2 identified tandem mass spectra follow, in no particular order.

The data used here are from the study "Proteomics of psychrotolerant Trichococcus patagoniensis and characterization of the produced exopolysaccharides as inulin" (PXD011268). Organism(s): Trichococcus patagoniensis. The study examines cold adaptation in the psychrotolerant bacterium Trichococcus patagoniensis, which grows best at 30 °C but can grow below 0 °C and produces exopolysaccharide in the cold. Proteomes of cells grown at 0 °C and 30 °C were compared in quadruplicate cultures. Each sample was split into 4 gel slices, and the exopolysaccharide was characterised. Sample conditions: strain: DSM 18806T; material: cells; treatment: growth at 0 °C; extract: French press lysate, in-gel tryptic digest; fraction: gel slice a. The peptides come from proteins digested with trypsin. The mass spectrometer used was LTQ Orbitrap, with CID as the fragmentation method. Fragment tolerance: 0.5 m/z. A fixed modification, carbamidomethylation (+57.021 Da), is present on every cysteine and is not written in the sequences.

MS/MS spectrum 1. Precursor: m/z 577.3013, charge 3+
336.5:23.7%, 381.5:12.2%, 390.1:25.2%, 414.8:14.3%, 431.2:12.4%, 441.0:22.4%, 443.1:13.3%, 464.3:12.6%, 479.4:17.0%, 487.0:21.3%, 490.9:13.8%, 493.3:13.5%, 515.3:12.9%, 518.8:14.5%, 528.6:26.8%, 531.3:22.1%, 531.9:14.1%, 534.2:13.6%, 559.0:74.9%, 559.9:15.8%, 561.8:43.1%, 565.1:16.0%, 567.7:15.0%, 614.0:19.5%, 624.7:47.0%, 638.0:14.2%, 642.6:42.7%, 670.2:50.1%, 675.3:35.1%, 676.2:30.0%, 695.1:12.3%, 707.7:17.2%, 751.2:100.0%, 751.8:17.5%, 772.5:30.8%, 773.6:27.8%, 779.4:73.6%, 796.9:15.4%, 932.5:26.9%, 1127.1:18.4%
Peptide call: GNPLVNAMCVGLIDQK picked at isotope +1 [highly likely, 90%]
Calculated monoisotopic mass: 1727.8699 Da
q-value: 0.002
Order taken from the database: G1-N2, P3-V5, A7-M8, V10-L12, D14-K16
Peak identities: y3 390.1, b5-NH3 464.3, b9^2+ 479.4, y10-H2O^2+ 559.0, y10^2+ 567.7, b12^2+ 614.0, y11^2+ 624.7, b13^2+ 670.2, y7 772.5, y14^2+ 779.4, y8 932.5

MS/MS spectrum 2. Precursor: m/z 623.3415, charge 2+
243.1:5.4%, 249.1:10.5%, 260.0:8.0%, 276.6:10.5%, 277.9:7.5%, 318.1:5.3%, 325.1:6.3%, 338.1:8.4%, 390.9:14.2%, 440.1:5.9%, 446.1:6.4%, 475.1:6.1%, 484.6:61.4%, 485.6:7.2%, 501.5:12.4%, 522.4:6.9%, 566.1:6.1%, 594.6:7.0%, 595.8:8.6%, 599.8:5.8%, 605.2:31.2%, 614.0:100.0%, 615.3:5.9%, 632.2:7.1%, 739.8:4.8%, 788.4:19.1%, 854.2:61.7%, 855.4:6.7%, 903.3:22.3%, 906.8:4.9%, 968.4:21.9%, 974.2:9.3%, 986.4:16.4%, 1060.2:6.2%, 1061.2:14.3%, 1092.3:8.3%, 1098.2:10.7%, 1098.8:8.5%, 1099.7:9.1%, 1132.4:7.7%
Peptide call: IASAN(+0.98)GVSVADLK [almost certain, 99%]
Calculated monoisotopic mass: 1244.6612 Da
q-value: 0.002
Order taken from the database: G6-V7, S8-V9, A10-D11, L12-K13
Peak identities: y2-NH3 243.1, y2 260.0, b4-H2O 325.1, b5-H2O 440.1, y4 446.1, y6 632.2, y8 788.4, b10-NH3 854.2, y9 903.3, b11-H2O 968.4, y10 974.2, b11 986.4, y11 1061.2, y12 1132.4